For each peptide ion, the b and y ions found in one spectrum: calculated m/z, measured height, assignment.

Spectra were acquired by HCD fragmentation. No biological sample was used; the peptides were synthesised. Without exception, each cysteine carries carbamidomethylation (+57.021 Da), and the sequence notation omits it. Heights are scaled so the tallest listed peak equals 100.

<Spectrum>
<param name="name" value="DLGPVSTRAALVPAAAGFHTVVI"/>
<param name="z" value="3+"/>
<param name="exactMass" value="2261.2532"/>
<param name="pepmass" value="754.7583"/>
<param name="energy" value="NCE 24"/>
<peak_mz>132.102 229.118 231.170 286.140 431.286 449.243 482.261 484.762 541.304 541.803 568.345 590.838 591.338 639.364 674.883 683.398 710.401 715.414 745.920 772.435 843.472 847.491 891.007 897.479 914.509 916.494 967.018 968.516 985.547 989.068 1016.552 1017.578 1066.087 1081.600 1082.599 1180.668 1181.668</peak_mz>
<ab>11 5 19 2 1 2 1 19 44 100 4 21 9 6 3 1 4 2 3 8 6 1 3 2 9 2 5 15 6 4 23 14 27 38 83 69 18</ab>
<annotation>"y1" "b2" "y2" "b3" "y4" "b9^2+" "b5" "b10^2+" "b11^2+" "y11^2+" "y5" "b12^2+" "y12^2+" "b13^2+" "b14^2+" "y14^2+" "b15^2+" "y6" "b16^2+" "y7" "y8" "y17^2+" "y18^2+" "b9" "y9" "b19^2+" "b20^2+" "b10" "y10" "y20^2+" "b21^2+" "y21^2+" "b22^2+" "b11" "y11" "b12" "y12"</annotation>
</Spectrum>

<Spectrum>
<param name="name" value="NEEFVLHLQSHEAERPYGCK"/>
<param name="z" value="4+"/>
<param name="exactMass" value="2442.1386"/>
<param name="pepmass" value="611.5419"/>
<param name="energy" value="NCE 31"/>
<peak_mz>147.113 244.093 307.143 364.165 373.135 390.695 416.193 490.735 520.204 525.584 555.256 571.271 607.296 608.965 623.785 624.281 641.988 667.301 691.011 731.331 734.025 766.352 777.039 780.382 787.873 856.402 909.425 910.440 912.944 962.478 980.462 1109.504 1246.563 1333.595 1461.654 1574.738</peak_mz>
<ab>15 55 6 5 22 4 2 16 3 10 16 92 4 79 18 25 46 38 97 37 49 3 4 36 100 77 7 4 56 16 18 16 4 5 4 2</ab>
<annotation>"y1" "b2" "y2" "y3" "b3" "y6^2+" "y10^3+" "y8^2+" "b4" "y13^3+" "y9^2+" "y14^3+" "b15^3+" "y15^3+" "y10^2+" "y5" "y16^3+" "y11^2+" "y17^3+" "y12^2+" "y18^3+" "b19^3+" "y19^3+" "y6" "y13^2+" "y14^2+" "y7" "b15^2+" "y15^2+" "y16^2+" "y8" "y9" "y10" "y11" "y12" "y13"</annotation>
</Spectrum>

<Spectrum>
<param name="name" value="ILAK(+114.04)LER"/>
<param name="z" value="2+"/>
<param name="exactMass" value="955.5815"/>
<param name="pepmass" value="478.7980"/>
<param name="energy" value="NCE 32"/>
<peak_mz>175.119 227.175 298.213 304.162 330.195 365.714 417.246 422.256 540.350 659.383 730.421 843.505</peak_mz>
<ab>7 14 1 5 2 6 11 8 2 17 100 35</ab>
<annotation>"y1" "b2" "b3" "y2" "y4^2+" "y5^2+" "y3" "y6^2+" "b4" "y4" "y5" "y6"</annotation>
</Spectrum>

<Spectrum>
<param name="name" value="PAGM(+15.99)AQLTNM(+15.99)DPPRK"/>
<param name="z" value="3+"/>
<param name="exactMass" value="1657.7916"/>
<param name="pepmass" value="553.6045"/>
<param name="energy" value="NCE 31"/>
<peak_mz>147.113 169.097 226.119 249.163 303.214 373.154 380.195 400.267 437.216 444.191 487.740 497.319 544.282 572.250 612.346 643.830 685.334 745.858 759.382 781.377 786.381 873.425 900.424 974.472 1087.556 1162.487</peak_mz>
<ab>3 9 4 100 2 7 5 14 4 8 3 98 3 21 8 2 12 4 6 5 4 8 4 5 2 9</ab>
<annotation>"y1" "b2" "b3" "y4^2+" "y2" "b4" "y6^2+" "y3" "y7^2+" "b5" "y8^2+" "y4" "y9^2+" "b6" "y5" "y11^2+" "b7" "y13^2+" "y6" "y14^2+" "b8" "y7" "b9" "y8" "y9" "b11"</annotation>
</Spectrum>

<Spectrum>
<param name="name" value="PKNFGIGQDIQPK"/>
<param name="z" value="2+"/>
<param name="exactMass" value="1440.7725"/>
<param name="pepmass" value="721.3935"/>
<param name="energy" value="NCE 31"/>
<peak_mz>147.113 226.155 244.166 340.198 372.224 479.243 485.308 487.266 544.288 600.335 657.372 672.867 728.394 785.415 898.499 955.521 957.479 1070.563 1102.589 1198.621 1216.632</peak_mz>
<ab>13 51 100 18 7 4 17 8 6 4 18 17 3 31 8 29 12 8 16 28 38</ab>
<annotation>"y1" "b2" "y2" "b3" "y3" "b9^2+" "y4" "b4" "b5" "y5" "b6" "y12^2+" "y6" "y7" "y8" "y9" "b9" "b10" "y10" "b11" "y11"</annotation>
</Spectrum>

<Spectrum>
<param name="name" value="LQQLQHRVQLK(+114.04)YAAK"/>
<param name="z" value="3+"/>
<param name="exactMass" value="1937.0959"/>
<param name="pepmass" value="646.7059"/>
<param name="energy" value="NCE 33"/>
<peak_mz>147.113 218.150 242.150 289.187 370.208 452.250 483.293 502.293 566.323 595.854 664.383 694.388 728.413 743.934 784.955 807.472 825.465 848.984 860.984 896.502 904.511 913.013 935.531 1003.580 1034.599 1131.638 1190.700 1244.722</peak_mz>
<ab>28 21 45 15 24 18 4 4 8 13 37 8 31 6 49 5 7 100 6 11 24 20 4 6 4 3 3 3</ab>
<annotation>"y1" "y2" "b2" "y3" "b3" "y4" "b4" "b8^2+" "b9^2+" "y9^2+" "y10^2+" "y5" "y11^2+" "b11^2+" "y12^2+" "y6" "b12^2+" "y13^2+" "b13^2+" "b14^2+" "b7" "y14^2+" "y7" "b8" "y8" "b9" "y9" "b10"</annotation>
</Spectrum>